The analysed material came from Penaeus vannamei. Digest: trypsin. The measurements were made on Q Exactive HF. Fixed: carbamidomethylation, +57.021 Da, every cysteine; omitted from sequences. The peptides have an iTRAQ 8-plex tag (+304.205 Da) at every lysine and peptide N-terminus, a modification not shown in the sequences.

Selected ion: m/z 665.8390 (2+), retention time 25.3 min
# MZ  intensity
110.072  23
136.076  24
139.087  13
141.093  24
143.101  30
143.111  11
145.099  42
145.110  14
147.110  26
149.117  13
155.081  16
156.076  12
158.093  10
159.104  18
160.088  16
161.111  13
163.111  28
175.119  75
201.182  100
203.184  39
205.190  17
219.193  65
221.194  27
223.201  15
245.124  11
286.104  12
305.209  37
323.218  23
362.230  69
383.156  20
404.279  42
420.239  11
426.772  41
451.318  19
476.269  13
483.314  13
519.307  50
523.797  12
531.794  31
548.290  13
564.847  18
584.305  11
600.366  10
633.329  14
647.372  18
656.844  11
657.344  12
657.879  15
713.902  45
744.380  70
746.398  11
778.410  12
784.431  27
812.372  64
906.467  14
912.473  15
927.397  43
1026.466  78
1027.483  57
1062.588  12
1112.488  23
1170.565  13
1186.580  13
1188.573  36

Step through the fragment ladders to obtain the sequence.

Precursor m/z 665.8390 at 2+ works out to 1329.663 Da neutral mass.

In the y series, reading runs from the C-terminus and begins at water plus a proton (19.018):
y1 175.119: +156.101 = R
y ion 812.372: +637.253 = a gap that this step does not resolve
y ion 927.397: +115.025 = D
Between the last y ion and the whole peptide (MH+): 403.27 = V with the terminal +304.21

We read the b series from the N-terminus, starting from a proton (1.007):
b1 404.279: +403.272 = V with the terminal +304.21
b2 519.307: +115.028 = D
b3 647.372: +128.065 = Q
b4 778.410: +131.038 = M
b5 906.467: +128.057 = Q
Subtracting water and the last b ion from MH+: 406.19 = a gap that this step does not resolve

b 906.467 plus y 175.119 differs from the neutral mass plus two protons by 250.09 = tentatively S + Y, order unknown

These singly charged ions give only part of the sequence: VDQMQ(250.09 Da)R.

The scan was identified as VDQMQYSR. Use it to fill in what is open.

250.09: YS, 250.095 by calculation
The whole peptide comes to 1329.665 Da, against 1329.663 measured.

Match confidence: firm
Peaks accounted for: 175.119 = y1+, 812.372 = y6+, 927.397 = y7+, 404.279 = b1+, 519.307 = b2+, 647.372 = b3+, 778.410 = b4+, 906.467 = b5+, 158.093 = y1-NH3+, 245.124 = y2-NH3+, 656.844 = precursor-H2O++, 136.076 = imm. Y, 657.344 = precursor-H2O++ isotope